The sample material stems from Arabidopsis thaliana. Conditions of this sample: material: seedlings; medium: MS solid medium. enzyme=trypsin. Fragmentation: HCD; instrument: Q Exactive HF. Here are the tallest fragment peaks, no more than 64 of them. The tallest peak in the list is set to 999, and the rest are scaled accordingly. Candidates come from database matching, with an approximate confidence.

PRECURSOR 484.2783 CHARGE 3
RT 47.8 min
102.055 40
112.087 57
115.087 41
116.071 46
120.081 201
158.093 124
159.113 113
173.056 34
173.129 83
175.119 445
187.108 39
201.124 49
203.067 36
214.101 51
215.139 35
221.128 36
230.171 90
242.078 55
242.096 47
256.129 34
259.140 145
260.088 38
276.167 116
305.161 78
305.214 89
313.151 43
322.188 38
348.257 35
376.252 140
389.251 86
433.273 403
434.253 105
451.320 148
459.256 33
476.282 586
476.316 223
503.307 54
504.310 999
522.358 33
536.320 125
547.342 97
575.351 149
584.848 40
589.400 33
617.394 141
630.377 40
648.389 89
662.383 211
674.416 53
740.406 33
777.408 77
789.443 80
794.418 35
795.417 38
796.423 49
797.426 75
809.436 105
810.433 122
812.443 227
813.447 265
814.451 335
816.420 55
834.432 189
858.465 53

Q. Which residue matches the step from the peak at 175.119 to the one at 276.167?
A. With a residue mass of 101.048, threonine (T) matches the gap of 101.048.

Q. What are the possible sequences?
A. (+304.21)-AGALGDSVSITR (prob. 99%)

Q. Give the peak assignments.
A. 504.31 is b3 | 476.28 is y4 | 175.12 is y1 | 433.27 is b2 | 476.32 is a3 | 662.38 is y6 | 834.43 is y8 | 575.35 is y5 | 259.14 is y2-NH3 | 617.39 is b4 | 376.25 is b1 | 158.09 is y1-NH3 | 276.17 is y2 | 159.11 is internal SV-CO | 305.21 is intact tag | 389.25 is y3 | 173.13 is internal SI-CO | 789.44 is b6 | 777.41 is y7 | 112.09 is immonium R-NH3 | 816.42 is y8-H2O | 242.08 is internal GDS-H2O | 674.42 is b5 | 858.47 is b7-H2O | 201.12 is internal SI | 187.11 is internal SV | 260.09 is internal GDS | 203.07 is internal DS | 215.14 is internal IT | 348.26 is a1 | 173.06 is internal GD | 459.26 is y4-NH3 | 589.40 is a4

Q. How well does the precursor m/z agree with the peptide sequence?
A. The calculated m/z equals 484.2777; accordingly, the error equals +1.3 ppm.

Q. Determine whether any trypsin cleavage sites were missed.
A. The peptide contains none.

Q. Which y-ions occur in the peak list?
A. y1, y2, y3, y4, y5, y6, y7 and y8.

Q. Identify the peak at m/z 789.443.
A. The ion observed at m/z 789.443 is b6. It represents the first 6 residues (AGALGD), charge 1+.